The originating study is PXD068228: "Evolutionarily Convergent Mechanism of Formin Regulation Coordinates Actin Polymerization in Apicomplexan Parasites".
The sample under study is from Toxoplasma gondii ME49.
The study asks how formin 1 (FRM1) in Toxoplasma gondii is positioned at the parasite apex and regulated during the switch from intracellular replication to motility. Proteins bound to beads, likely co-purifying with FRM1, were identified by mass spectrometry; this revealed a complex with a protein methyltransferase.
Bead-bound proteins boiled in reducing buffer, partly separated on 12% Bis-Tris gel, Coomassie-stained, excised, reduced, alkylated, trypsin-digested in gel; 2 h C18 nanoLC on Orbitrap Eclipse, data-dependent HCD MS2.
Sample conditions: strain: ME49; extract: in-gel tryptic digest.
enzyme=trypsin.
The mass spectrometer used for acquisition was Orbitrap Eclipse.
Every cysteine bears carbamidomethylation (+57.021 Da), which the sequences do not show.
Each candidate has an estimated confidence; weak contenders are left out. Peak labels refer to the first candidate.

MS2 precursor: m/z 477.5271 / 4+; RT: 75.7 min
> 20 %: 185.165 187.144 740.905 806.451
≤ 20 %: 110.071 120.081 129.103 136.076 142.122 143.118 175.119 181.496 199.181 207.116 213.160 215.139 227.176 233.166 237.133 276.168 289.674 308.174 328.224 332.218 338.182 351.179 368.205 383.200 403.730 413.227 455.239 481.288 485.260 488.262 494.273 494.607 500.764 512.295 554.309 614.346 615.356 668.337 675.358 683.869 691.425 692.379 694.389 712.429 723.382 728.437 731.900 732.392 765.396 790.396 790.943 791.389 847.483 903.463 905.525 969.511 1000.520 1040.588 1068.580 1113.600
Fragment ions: {"imm(H)": 110.07, "imm(Y)": 136.08, "y_1": 175.12, "LV-CO internal": 185.17, "a_2": 187.14, "LL-CO internal": 199.18, "y_3++": 207.12, "LV internal": 213.16, "b_2": 215.14, "LL internal": 227.18, "VH internal": 237.13, "y_2": 276.17, "b_3": 328.22, "y_5++": 338.18, "PNR internal": 368.21, "y_3": 413.23, "PNRL internal": 481.29, "y_12+++": 494.27, "y_12+++ M+1": 494.61, "y_8++": 500.76, "y_4": 512.30, "y_5": 675.36, "y_11-NH3++": 683.87, "PNRLPL internal": 691.43, "y_11++": 692.38, "y_12-H2O++": 731.90, "y_12-NH3++": 732.39, "y_12++": 740.91, "y_7": 903.46, "y_8": 1000.52, "y_9": 1113.60}
Proposed peptide: TLLVPNRLPLDYVHTR 0.99
Modified residues: none; Theoretical neutral mass: 1906.0789 Da; Precursor mass error: +0.2 ppm; Matched intensity: 73%; From protein: Leucine rich repeat-containing protein (TGME49_304670, A0A125YYU3); Location: 87-102; Protein's organism: Toxoplasma gondii; Residues whose order the peaks leave open: T1-L2, N6-R7, L10-D11